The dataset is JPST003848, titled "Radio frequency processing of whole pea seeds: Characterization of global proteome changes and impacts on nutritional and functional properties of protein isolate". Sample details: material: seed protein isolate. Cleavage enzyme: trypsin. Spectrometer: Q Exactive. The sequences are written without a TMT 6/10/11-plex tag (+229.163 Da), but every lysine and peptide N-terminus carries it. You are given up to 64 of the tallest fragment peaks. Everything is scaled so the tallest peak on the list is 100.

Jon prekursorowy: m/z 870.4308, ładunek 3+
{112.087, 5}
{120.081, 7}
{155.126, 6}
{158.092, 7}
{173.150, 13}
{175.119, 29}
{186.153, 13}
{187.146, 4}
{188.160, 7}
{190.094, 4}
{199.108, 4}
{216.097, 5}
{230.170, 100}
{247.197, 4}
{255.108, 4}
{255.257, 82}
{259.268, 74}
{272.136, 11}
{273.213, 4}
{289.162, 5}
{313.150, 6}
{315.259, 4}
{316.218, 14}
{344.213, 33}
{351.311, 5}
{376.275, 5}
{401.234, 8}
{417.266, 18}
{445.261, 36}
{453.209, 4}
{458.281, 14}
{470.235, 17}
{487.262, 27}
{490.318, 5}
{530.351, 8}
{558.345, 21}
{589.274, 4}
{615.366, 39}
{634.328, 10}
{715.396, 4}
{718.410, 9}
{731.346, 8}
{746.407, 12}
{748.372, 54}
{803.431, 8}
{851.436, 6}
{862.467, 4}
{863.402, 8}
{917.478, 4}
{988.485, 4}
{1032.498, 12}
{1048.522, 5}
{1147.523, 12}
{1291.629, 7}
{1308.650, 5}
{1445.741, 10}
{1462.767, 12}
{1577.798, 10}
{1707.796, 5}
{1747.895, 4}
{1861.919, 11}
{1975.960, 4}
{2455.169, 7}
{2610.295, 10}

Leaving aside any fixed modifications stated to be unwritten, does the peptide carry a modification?
No, none to report.

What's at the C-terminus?
R (arginine).

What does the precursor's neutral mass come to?
Applying (m/z − 1.00728) × 3 yields 2608.271 Da.

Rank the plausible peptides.
NTLGMGNDDQNKDNFPTNR - very high

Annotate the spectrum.
| m/z | ion |
|---|---|
| 112.087 | immonium R-NH3 |
| 120.081 | immonium F |
| 158.092 | y1-NH3 |
| 175.119 | y1 |
| 199.108 | internal PT |
| 216.097 | internal TN |
| 230.170 | whole tag |
| 272.136 | y2-NH3 |
| 289.162 | y2 |
| 313.150 | internal PTN |
| 316.218 | a1 |
| 344.213 | b1 |
| 417.266 | a2 |
| 445.261 | b2 |
| 470.235 | y4-NH3 |
| 487.262 | y4 |
| 530.351 | a3 |
| 558.345 | b3 |
| 615.366 | b4 |
| 634.328 | y5 |
| 715.396 | internal DQNK |
| 718.410 | a5 |
| 731.346 | y6-NH3 |
| 746.407 | b5 |
| 748.372 | y6 |
| 803.431 | b6 |
| 863.402 | y7 |
| 917.478 | b7 |
| 988.485 | b14^2+ |
| 1032.498 | b8 |
| 1147.523 | b9 |
| 1445.741 | y10-NH3 |
| 1462.767 | y10 |
| 1577.798 | y11 |
| 1861.919 | b13 |
| 1975.960 | b14 |

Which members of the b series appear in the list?
b1, b2, b3, b4, b5, b6, b7, b8, b9, b13 and b14.

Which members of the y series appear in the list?
y1, y2, y4, y5, y6, y7, y10 and y11.

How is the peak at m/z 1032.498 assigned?
The identity of the m/z 1032.498 peak is b8: the first 8 residues (NTLGMGND), charge 1+.

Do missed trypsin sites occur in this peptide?
1 missed, following K12.